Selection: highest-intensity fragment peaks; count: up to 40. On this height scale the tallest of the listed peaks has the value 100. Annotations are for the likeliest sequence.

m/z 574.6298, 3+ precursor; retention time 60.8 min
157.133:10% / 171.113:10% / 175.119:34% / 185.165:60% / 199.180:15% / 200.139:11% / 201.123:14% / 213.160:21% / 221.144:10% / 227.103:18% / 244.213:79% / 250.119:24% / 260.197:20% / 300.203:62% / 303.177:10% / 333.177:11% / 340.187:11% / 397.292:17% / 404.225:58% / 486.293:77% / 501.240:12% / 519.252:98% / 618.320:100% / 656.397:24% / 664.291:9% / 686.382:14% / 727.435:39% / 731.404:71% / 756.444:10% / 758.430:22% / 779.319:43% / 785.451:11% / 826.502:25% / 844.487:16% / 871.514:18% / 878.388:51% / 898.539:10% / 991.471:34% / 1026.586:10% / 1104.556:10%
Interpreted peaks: 175.119 y1 +R, 303.177 y3 +AG, 404.225 y4 +T, 519.252 y5 +D, 618.320 y6 +V, 731.404 y7 +L, 844.487 y8 +L, 200.139 b2 +AK, 664.291 b6, 779.319 b7 +D, 878.388 b8 +V, 991.471 b9 +L, 1104.556 b10 +L, 185.165 VL-CO internal, 213.160 VL internal
Potential peptides:
1) AKEDGYDVLLVDTAGR	near certain
Modified residues: none | Formula: C74H120N20O27 | Mass error: +2.5 ppm | Matched intensity: 52% | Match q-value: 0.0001 | Protein match: Signal recognition particle receptor alpha subunit, putative (EHI_200840, C4M3Y9) | Protein's organism: Entamoeba histolytica | Order not shown by the fragments: A1-K2, E3-Y6, A14-G15

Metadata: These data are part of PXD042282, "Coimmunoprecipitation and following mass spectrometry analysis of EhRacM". The material is from Entamoeba histolytica HM-1:IMSS. Experimental condition: strain: HM-1:IMSS; material: trophozoites; genotype: empty vector (pEhEx-HA mock); treatment: DSP crosslinking; medium: BIS medium; extract: anti-HA co-immunoprecipitation eluate. The sample was digested using trypsin. The measurements were made on Orbitrap Fusion Lumos.